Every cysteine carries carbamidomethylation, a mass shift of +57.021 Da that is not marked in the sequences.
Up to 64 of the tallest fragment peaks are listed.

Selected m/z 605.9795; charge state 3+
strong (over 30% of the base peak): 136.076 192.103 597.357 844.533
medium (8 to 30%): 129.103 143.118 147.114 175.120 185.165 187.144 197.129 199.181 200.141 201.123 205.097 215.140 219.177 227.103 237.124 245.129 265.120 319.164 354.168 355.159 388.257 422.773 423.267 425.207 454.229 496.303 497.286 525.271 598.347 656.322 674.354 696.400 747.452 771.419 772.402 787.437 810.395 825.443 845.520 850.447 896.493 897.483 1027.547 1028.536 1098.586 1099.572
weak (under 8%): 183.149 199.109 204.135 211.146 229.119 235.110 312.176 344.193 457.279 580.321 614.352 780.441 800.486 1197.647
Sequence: YTPEQVAMAT(+27.99)VTALHR (prob. 80%)
Observed mass: 1814.917 Da
Labelled peaks:
175.120 → y_1
312.176 → y_2
496.303 → y_4
597.357 → y_5
825.443 → y_7
896.493 → y_8
1027.547 → y_9
1098.586 → y_10
1197.647 → y_11
265.120 → b_2
580.321 → y_5-17
237.124 → a_2
525.271 → internal PEQVA
136.076 → Y immonium

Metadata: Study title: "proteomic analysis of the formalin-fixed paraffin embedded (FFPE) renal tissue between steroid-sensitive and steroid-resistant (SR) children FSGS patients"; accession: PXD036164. The sample was taken from Homo sapiens. Sample conditions: material: kidney biopsy, formalin-fixed paraffin-embedded; clinical group: focal segmental glomerulosclerosis (children). enzyme=trypsin. Spectra from Q Exactive HF, fragmentation method HCD.